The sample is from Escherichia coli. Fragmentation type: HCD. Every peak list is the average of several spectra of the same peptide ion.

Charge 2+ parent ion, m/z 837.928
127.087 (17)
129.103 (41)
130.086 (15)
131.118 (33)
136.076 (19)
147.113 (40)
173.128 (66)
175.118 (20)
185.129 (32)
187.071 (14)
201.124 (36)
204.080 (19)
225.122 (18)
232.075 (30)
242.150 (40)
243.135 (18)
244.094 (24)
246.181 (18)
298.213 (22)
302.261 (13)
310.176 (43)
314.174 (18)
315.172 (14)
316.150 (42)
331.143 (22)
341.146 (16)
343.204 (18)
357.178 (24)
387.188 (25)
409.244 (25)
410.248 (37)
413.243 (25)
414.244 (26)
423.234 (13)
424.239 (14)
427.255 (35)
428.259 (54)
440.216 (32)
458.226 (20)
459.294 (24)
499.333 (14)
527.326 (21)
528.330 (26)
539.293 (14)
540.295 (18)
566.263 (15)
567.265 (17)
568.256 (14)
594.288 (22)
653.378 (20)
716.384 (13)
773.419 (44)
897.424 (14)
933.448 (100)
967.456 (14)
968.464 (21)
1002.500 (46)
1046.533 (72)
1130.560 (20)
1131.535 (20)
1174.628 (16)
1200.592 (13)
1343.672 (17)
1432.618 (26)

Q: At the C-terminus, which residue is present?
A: Lysine (K).

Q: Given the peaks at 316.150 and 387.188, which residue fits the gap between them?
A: It works out to 71.038, which fits alanine (A) (residue mass 71.037).

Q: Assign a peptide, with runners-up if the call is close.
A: TVDAAK[+43.0058]IC[+57.0215]GGAENVVK (prob. 0.99)

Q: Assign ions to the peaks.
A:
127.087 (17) [?]
129.103 (41) [y1-18]
130.086 (15) [y1-17]
131.118 (33) [?]
136.076 (19) [?]
147.113 (40) [y1]
173.128 (66) [a2]
175.118 (20) [?]
185.129 (32) [?]
187.071 (14) [?]
201.124 (36) [b2]
204.080 (19) [?]
225.122 (18) [?]
232.075 (30) [?]
242.150 (40) [?]
243.135 (18) [?]
244.094 (24) [?]
246.181 (18) [y2]
298.213 (22) [?]
302.261 (13) [?]
310.176 (43) [?]
314.174 (18) [?]
315.172 (14) [?]
316.150 (42) [b3]
331.143 (22) [int(IC[+57.0215]G)]
341.146 (16) [?]
343.204 (18) [?]
357.178 (24) [int(VDAA)]
387.188 (25) [b4]
409.244 (25) [?]
410.248 (37) [?]
413.243 (25) [?]
414.244 (26) [?]
423.234 (13) [?]
424.239 (14) [?]
427.255 (35) [?]
428.259 (54) [?]
440.216 (32) [b5-18]
458.226 (20) [b5]
459.294 (24) [y4]
499.333 (14) [?]
527.326 (21) [?]
528.330 (26) [?]
539.293 (14) [?]
540.295 (18) [?]
566.263 (15) [?]
567.265 (17) [?]
568.256 (14) [?]
594.288 (22) [?]
653.378 (20) [?]
716.384 (13) [?]
773.419 (44) [y8]
897.424 (14) [?]
933.448 (100) [y9]
967.456 (14) [?]
968.464 (21) [?]
1002.500 (46) [?]
1046.533 (72) [y10]
1130.560 (20) [?]
1131.535 (20) [?]
1174.628 (16) [?]
1200.592 (13) [?]
1343.672 (17) [?]
1432.618 (26) [?]

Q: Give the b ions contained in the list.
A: b2, b3, b4 and b5.

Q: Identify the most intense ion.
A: The annotation at m/z 933.448 is y9, which stands for the last 9 residues (CGGAENVVK), charge 1+.

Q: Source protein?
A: Prophage lipoprotein Bor homolog (borD, P77330), residues 51 to 66.